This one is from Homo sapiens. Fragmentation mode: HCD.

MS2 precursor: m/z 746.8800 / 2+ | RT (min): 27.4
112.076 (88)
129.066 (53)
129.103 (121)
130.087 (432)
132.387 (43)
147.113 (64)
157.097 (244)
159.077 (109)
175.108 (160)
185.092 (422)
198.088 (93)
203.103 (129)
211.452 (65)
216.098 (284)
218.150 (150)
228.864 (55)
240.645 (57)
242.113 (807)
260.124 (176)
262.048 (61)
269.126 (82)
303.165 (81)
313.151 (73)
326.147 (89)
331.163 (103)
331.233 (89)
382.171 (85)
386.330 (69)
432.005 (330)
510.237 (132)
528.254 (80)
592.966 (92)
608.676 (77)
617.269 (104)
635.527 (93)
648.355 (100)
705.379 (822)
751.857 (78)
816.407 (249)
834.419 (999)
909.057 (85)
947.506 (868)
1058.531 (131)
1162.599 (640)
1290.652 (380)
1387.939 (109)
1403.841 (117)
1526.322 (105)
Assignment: TTGASQLEGSTEIAK, 0.99
Calculated mass: 1491.7417 Da | Precursor mass error: +2.5 ppm | Organism: Homo sapiens | Observed mass: 1491.745 Da | Residues the ladder does not order: S5-Q6, S10-E12
Interpreted peaks: 129.066 = internal-GA; 129.103 = y1-H2O; 130.087 = y1-NH3; 147.113 = y1; 159.077 = internal-TG; 175.108 = a2; 185.092 = b2-H2O; 198.088 = internal-SQ-H2O; 203.103 = b2; 216.098 = internal-SQ; 218.150 = y2; 242.113 = b3-H2O; 260.124 = b3; 303.165 = a4; 313.151 = b4-H2O; 331.163 = b4; 331.233 = y3; 648.355 = y6; 705.379 = y7; 816.407 = y8-H2O; 834.419 = y8; 947.506 = y9; 1058.531 = y10-NH3; 1162.599 = y11; 1290.652 = y13